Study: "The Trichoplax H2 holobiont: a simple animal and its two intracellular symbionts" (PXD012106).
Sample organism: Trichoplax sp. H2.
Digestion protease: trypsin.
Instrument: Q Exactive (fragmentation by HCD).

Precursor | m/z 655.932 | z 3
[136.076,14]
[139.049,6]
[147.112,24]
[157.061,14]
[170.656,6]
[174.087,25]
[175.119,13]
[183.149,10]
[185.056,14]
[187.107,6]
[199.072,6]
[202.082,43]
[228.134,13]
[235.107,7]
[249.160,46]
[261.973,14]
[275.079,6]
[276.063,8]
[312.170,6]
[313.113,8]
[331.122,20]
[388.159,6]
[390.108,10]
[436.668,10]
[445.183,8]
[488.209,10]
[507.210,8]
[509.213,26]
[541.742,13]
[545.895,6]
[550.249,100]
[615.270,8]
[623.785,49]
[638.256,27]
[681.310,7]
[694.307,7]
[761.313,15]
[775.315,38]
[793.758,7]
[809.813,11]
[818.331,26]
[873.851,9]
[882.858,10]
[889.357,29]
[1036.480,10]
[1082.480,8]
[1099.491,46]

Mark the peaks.
175.119  y1+
509.213  y4+
638.256  y5+
775.315  y6+
388.159  y6++
889.357  y7+
445.183  y7++
1099.491  y9+
550.249  y9++
623.785  y10++
761.313  y12++
818.331  y13++
545.895  y13+++
882.858  y14++
202.082  b2+
331.122  b3+
436.668  y7-NH3++
541.742  y9-NH3++
615.270  y10-NH3++
873.851  y14-H2O++
185.056  b2-NH3+
313.113  b3-H2O+
174.087  a2+
228.134  internal-LN
275.079  internal-NC[Carbamidomethyl]
276.063  internal-C[Carbamidomethyl]D
390.108  internal-NC[Carbamidomethyl]D

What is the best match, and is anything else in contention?
NSENC[Carbamidomethyl]DFPLNHESC[Carbamidomethyl]SR
Match probability: 0.99
Close rivals: none in contention